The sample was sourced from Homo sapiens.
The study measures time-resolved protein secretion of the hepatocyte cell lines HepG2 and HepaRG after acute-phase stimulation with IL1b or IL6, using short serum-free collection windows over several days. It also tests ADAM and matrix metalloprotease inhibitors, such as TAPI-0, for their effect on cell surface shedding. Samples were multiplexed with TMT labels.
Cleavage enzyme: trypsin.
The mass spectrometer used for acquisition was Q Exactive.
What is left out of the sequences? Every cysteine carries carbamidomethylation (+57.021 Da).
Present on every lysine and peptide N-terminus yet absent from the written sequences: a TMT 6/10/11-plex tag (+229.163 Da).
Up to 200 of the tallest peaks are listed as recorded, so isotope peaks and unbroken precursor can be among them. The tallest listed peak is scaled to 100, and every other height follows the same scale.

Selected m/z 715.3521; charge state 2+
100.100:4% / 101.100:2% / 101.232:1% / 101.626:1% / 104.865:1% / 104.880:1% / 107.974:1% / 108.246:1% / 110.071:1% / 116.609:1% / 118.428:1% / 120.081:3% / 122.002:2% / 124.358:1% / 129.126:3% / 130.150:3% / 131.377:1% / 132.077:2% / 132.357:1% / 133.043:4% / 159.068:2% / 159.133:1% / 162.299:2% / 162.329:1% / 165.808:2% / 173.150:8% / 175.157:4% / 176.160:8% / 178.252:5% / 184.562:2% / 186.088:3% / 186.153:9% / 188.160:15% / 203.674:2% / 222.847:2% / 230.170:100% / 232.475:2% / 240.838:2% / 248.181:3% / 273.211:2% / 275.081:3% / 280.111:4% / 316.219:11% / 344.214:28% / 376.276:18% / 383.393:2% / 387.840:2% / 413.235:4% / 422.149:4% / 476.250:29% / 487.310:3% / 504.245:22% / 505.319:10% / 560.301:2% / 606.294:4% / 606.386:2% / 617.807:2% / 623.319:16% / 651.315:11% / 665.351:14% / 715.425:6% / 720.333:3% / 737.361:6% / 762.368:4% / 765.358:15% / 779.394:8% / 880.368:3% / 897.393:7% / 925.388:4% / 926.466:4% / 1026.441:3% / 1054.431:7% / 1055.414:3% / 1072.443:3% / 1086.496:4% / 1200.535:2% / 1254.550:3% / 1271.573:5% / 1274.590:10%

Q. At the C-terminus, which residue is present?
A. That is lysine (K).

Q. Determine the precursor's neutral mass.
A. Computed: 1428.690 Da. Method: (m/z − 1.00728) × 2.

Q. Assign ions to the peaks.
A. 376.276: y1 +K | 505.319: y2 +E | 665.351: y3 +C | 779.394: y4 +N | 926.466: y5 +F | 1086.496: y6 +C | 344.214: b1 +N | 504.245: b2 +C | 651.315: b3 +F | 765.358: b4 +N | 925.388: b5 +C | 1054.431: b6 +E | 487.310: y2-H2O | 762.368: y4-NH3 | 316.219: a1 | 476.250: a2 | 623.319: a3 | 737.361: a4 | 897.393: a5 | 1026.441: a6 | 275.081: int. NC | 422.149: int. CFN | 120.081: Imm-F | 133.043: Imm-C(cam) | 230.170: intact tag | 129.126: reporter ion

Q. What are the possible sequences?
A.
- NCFNCEK (prob. 99%)

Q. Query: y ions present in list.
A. y1, y2, y3, y4, y5 and y6.

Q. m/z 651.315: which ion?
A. Ion b3 is the peak at m/z 651.315: the first 3 residues (NCF), charge 1+.

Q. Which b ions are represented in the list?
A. b1, b2, b3, b4, b5 and b6.

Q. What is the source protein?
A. Dihydropyrimidine dehydrogenase [NADP(+)] (DPYD, Q12882), residues 48 to 54.